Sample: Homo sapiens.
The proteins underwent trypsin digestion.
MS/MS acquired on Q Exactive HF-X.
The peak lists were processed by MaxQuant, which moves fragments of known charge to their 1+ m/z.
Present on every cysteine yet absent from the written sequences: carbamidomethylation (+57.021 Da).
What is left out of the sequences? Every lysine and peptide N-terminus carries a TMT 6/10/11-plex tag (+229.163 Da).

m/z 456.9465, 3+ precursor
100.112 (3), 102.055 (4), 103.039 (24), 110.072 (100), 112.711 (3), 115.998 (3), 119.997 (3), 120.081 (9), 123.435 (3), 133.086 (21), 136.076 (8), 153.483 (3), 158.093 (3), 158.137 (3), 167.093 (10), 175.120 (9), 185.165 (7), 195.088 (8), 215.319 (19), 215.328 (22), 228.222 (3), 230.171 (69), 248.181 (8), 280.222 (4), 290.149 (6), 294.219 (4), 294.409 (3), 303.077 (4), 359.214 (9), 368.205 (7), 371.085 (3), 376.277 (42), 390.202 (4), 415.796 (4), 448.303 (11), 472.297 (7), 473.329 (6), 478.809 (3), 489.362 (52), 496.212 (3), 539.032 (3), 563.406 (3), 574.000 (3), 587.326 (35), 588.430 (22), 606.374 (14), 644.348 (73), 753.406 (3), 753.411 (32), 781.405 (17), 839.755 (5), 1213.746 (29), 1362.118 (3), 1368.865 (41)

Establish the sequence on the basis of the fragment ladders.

The precursor at m/z 456.9465, charge 3+, has a neutral mass of 1367.818 Da.

Here is the y series, read from the C-terminus and starting from water plus a proton (19.018):
y1 376.277: +357.259 = K(+229.16)
y2 489.362: +113.085 = L/I
y3 588.430: +99.068 = V
Beyond the last y ion, up to the whole peptide (MH+): 780.39 = an open gap

The b ladder begins at 1.007 (a proton) and is read from the N-terminus:
b1 359.214: +358.207 = E with the terminal +229.16
b2 472.297: +113.083 = L/I
b3 587.326: +115.029 = D
b4 644.348: +57.022 = G
b5 781.405: +137.057 = H
Step from the final b ion to the whole peptide (MH+ - H2O): 569.41 = an open gap

Peptide match ELDGHVLK; calc. mass 1367.818 Da. Telling L from I takes more than these masses.

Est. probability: 99%
Annotated peaks: [(376.277, "y1"), (489.362, "y2"), (588.430, "y3"), (359.214, "b1"), (472.297, "b2"), (587.326, "b3"), (644.348, "b4"), (781.405, "b5"), (753.411, "a5"), (167.093, "int GH-CO"), (195.088, "int GH"), (102.055, "imm E"), (110.072, "imm H"), (230.171, "tag ion")]